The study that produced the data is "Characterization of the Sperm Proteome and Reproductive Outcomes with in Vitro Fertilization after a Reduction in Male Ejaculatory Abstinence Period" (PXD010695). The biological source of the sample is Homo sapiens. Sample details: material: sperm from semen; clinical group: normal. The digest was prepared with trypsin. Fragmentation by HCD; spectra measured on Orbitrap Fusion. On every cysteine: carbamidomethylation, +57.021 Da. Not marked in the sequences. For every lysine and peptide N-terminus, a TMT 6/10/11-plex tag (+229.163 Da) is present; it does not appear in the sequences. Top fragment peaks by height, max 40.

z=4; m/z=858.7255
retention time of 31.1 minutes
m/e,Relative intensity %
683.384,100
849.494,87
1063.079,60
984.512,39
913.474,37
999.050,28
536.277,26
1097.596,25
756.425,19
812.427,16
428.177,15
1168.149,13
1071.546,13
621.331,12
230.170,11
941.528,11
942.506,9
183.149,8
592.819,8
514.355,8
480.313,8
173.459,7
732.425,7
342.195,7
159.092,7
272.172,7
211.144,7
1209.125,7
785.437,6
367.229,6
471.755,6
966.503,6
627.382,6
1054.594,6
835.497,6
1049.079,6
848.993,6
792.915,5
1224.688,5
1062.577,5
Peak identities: y2 at 272.172, y6 at 683.384, y6^2+ at 342.195, y7 at 812.427, y8 at 913.474, y9 at 984.512, y10 at 1097.596, b1 at 367.229, b2 at 480.313, b3 at 627.382, b4 at 756.425, b5 at 942.506, b5^2+ at 471.755, b6 at 1071.546, b6^2+ at 536.277, b7^2+ at 592.819, b8^2+ at 621.331, b10^2+ at 849.494, b12^2+ at 941.528, b13^2+ at 999.050, b14^2+ at 1063.079, b16^2+ at 1168.149, b17^2+ at 1224.688, y9-H2O at 966.503, PL-CO internal at 183.149, PL internal at 211.144, PSDQ internal at 428.177, GVK internal at 514.355, immonium W at 159.092, cleaved tag at 230.170
Candidates:
* HLFEWELGVKPSDQPLLATEPSLNPR (confidence 99%)
PTMs: only the fixed ones | Molecular formula: C152[13C]8H249N37[15N]2O44 | Precursor error: +2.2 ppm | Explained intensity: 91% | Backbone bonds with an ion: 18 of 25 | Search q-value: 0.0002 | Source protein: Actin-related protein T2 (ACTRT2, Q8TDY3) | Species: Homo sapiens | Order not fixed by the main ion series: V9-K10, P11-S12, P15-L16, P21-N24, P25-R26